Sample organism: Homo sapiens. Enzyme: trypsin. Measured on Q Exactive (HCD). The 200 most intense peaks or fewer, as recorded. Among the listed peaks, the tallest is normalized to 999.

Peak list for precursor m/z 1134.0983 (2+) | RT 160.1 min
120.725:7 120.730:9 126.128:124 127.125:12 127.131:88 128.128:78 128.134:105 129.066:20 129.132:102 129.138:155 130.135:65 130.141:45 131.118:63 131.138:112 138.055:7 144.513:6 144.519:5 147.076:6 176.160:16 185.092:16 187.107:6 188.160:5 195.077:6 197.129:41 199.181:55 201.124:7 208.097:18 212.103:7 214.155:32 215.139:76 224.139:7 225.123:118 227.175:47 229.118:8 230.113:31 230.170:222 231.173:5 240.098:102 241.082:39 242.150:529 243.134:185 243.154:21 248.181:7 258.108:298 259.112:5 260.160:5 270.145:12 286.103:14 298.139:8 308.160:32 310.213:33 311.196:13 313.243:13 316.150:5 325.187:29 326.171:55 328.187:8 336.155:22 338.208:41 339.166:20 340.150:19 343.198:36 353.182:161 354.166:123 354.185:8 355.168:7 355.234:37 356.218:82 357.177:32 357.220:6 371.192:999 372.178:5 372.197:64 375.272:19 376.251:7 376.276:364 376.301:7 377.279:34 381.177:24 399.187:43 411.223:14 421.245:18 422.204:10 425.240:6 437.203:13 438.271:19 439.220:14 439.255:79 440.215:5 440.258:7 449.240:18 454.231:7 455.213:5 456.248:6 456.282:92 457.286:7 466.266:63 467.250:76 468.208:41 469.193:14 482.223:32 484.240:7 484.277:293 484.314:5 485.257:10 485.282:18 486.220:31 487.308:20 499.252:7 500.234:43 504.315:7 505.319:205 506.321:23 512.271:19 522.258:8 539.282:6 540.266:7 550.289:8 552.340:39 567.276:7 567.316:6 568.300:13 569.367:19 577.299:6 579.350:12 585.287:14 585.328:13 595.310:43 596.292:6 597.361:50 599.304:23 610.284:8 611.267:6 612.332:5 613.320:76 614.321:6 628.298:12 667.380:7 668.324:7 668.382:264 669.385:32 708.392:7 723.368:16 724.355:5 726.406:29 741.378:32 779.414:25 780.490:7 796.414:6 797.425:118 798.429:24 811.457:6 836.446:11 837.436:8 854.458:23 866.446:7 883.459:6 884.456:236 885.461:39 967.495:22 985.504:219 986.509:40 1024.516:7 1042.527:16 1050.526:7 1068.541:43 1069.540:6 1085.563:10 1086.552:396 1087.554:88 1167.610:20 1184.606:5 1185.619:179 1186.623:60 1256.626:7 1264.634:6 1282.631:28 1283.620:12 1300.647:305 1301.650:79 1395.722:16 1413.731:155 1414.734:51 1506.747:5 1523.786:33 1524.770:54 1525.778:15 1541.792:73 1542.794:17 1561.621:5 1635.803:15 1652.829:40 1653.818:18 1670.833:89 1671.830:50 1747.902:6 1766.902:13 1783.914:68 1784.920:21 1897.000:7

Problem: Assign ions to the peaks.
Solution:
* 376.276 = y1 +K[TMT6plex]
* 505.319 = y2 +E
* 668.382 = y3 +Y
* 797.425 = y4 +E
* 884.456 = y5 +S
* 985.504 = y6 +T
* 1086.552 = y7 +T
* 1185.619 = y8 +V
* 1300.647 = y9 +D
* 1413.731 = y10 +L
* 1541.792 = y11 +Q
* 1670.833 = y12 +E
* 1783.914 = y13 +I
* 1897.000 = y14 +I
* 242.150 = b2 +IQ
* 371.192 = b3 +E
* 484.277 = b4 +I
* 597.361 = b5 +I
* 726.406 = b6 +E
* 854.458 = b7 +Q
* 487.308 = y2-18
* 779.414 = y4-18
* 866.446 = y5-18
* 967.495 = y6-18
* 1068.541 = y7-18
* 1167.610 = y8-18
* 1282.631 = y9-18
* 1395.722 = y10-18
* 1523.786 = y11-18
* 1524.770 = y11-17
* 1652.829 = y12-18
* 1766.902 = y13-17
* 883.459 = y13-18^2+
* 224.139 = b2-18
* 225.123 = b2-17
* 353.182 = b3-18
* 354.166 = b3-17
* 466.266 = b4-18
* 467.250 = b4-17
* 579.350 = b5-18
* 708.392 = b6-18
* 836.446 = b7-18
* 837.436 = b7-17
* 214.155 = a2
* 343.198 = a3
* 456.282 = a4
* 569.367 = a5
* 199.181 = internal II-28
* 201.124 = internal VT
* 215.139 = internal EI-28
* 227.175 = internal II
* 229.118 = internal LD
* 230.113 = internal QE-28
* 240.098 = internal QE-18
* 243.134 = internal EI
* 258.108 = internal QE
* 298.139 = internal DVT-18
* 316.150 = internal DVT
* 328.187 = internal LDV
* 338.208 = internal EII-18
* 356.218 = internal EII
* 357.177 = internal QLD
* 456.248 = internal QLDV
* 486.220 = internal EQLD
* 230.170 = intact tag
* 126.128 = reporter
* 127.125 = reporter
* 127.131 = reporter
* 128.128 = reporter
* 128.134 = reporter
* 129.132 = reporter
* 129.138 = reporter
* 130.135 = reporter
* 130.141 = reporter
* 131.138 = reporter
* 231.173 = intact tag iso1
* 243.154 = b2 iso1
* 259.112 = internal QE iso1
* 354.185 = b3-18 iso1
* 355.168 = b3-17 iso1
* 357.220 = internal EII iso1
* 372.197 = b3 iso1
* 377.279 = y1 iso1
* 457.286 = a4 iso1
* 485.282 = b4 iso1
* 506.321 = y2 iso1
* 669.385 = y3 iso1
* 798.429 = y4 iso1
* 885.461 = y5 iso1
* 986.509 = y6 iso1
* 1069.540 = y7-18 iso1
* 1087.554 = y7 iso1
* 1186.623 = y8 iso1
* 1301.650 = y9 iso1
* 1414.734 = y10 iso1
* 1525.778 = y11-17 iso1
* 1542.794 = y11 iso1
* 1653.818 = y12-18 iso1
* 1671.830 = y12 iso1
* 1784.920 = y13 iso1

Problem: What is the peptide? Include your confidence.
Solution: IQEIIEQLDVTTSEYEK[TMT6plex] [0.99]

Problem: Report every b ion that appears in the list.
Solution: b2, b3, b4, b5, b6 and b7.

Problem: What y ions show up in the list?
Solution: y1, y2, y3, y4, y5, y6, y7, y8, y9, y10, y11, y12, y13 and y14.